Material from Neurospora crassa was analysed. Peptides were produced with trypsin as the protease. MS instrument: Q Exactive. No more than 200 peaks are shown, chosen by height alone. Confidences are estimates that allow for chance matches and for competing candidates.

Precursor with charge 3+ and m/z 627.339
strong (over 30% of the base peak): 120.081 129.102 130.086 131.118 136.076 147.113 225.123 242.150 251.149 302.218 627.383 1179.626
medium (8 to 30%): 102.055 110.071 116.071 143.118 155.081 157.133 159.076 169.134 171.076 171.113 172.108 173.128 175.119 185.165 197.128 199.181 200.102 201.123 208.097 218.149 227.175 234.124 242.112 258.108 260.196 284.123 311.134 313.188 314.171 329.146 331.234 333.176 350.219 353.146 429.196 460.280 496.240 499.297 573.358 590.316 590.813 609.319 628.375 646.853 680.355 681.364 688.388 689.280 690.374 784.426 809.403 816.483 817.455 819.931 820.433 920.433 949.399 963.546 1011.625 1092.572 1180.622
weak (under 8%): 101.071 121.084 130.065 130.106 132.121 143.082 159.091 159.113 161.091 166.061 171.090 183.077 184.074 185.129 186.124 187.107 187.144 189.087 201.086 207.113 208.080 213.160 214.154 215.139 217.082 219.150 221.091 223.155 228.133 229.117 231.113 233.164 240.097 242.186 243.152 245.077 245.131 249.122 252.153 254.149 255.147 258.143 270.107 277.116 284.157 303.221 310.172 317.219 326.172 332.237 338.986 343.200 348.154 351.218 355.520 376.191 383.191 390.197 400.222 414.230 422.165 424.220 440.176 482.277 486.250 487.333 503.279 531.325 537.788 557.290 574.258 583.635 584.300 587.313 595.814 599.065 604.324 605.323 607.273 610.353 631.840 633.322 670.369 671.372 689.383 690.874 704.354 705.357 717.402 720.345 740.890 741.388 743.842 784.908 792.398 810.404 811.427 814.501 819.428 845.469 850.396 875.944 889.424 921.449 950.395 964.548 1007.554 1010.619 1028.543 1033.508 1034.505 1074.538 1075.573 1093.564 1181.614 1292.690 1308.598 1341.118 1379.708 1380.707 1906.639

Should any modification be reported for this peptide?
None.

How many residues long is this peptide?
The peptide has 17 residues.

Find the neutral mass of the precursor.
First m/z − 1.00728, then × 3: 1878.995 Da.

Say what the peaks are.
y1 +K	147.113
y2 +L	260.196
y3 +A	331.234
y4 +E	460.280
y5 +L	573.358
y6 +D	688.388
y7 +K	816.483
y8 +F	963.546
y8++	482.277
y9 +E	1092.572
y10 +S	1179.626
y10++	590.316
y11 +L	1292.690
y11++	646.853
y12++ +S	690.374
y13++ +T	740.890
y14++ +S	784.426
y15++ +A	819.931
b2 +LQ	242.150
b3 +A	313.188
b4 +S	400.222
y1-H2O	129.102
y1-NH3	130.086
y2-H2O	242.186
y6-H2O	670.369
y6-NH3	671.372
y9-NH3	1075.573
y9-H2O++	537.788
y15-NH3++	811.427
b2-NH3	225.123
b4-NH3	383.191
a2	214.154
internal LEA	314.171
internal DLEA	429.196
immonium Q	101.071
immonium E	102.055
immonium F	120.081
immonium F iso1	121.084
y1-H2O iso1	130.106
b2 iso1	243.152
y3 iso1	332.237
y10++ iso1	590.813
y12++ iso1	690.874
y13++ iso1	741.388
y15++ iso1	820.433
y8 iso1	964.548
y10 iso1	1180.622

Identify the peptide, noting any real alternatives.
LQASTSLSEFKDLEALK (very strong, 99%)

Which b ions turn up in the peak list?
b2, b3 and b4.

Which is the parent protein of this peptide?
Protein arg-6, mitochondrial (arg-6, P54898), residues 335 to 351.

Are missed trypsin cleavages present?
Total missed: 1 (after K11).

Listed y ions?
y1, y2, y3, y4, y5, y6, y7, y8, y9, y10, y11, y12, y13, y14 and y15.